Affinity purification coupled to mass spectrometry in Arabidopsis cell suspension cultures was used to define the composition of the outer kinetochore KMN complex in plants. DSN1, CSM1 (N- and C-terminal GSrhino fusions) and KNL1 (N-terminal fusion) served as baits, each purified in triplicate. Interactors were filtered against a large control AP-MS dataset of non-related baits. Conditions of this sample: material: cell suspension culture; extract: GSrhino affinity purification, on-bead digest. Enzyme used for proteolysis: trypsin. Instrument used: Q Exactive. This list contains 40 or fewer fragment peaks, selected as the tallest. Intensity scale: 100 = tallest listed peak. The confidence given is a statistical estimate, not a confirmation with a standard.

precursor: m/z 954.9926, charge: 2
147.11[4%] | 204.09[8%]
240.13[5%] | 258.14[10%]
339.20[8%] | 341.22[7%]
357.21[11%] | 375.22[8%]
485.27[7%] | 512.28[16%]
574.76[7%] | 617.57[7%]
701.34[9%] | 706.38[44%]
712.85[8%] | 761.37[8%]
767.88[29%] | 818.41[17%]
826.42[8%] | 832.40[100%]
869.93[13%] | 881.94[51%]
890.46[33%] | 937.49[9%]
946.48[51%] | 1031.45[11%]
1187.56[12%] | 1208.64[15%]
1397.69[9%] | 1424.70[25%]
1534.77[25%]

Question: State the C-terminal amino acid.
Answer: K, that is, lysine.

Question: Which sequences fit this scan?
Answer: LGSVQTDNTDRPIHEVK
How sure: 99%

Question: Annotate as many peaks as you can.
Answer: 147.11 -> y1, 375.22 -> y3, 512.28 -> y4, 1208.64 -> y10, 1424.70 -> y12, 712.85 -> y12²⁺, 826.42 -> y14²⁺, 869.93 -> y15²⁺, 258.14 -> b3, 357.21 -> b4, 485.27 -> b5, 701.34 -> b7, 1031.45 -> b10, 1187.56 -> b11, 1397.69 -> b13, 1534.77 -> b14, 767.88 -> b14²⁺, 832.40 -> b15²⁺, 881.94 -> b16²⁺, 240.13 -> b3-H2O, 339.20 -> b4-H2O, 946.48 -> precursor-NH3²⁺

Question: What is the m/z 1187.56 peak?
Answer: What appears at m/z 1187.56 is b11, namely the first 11 residues (LGSVQTDNTDR), charge 1+.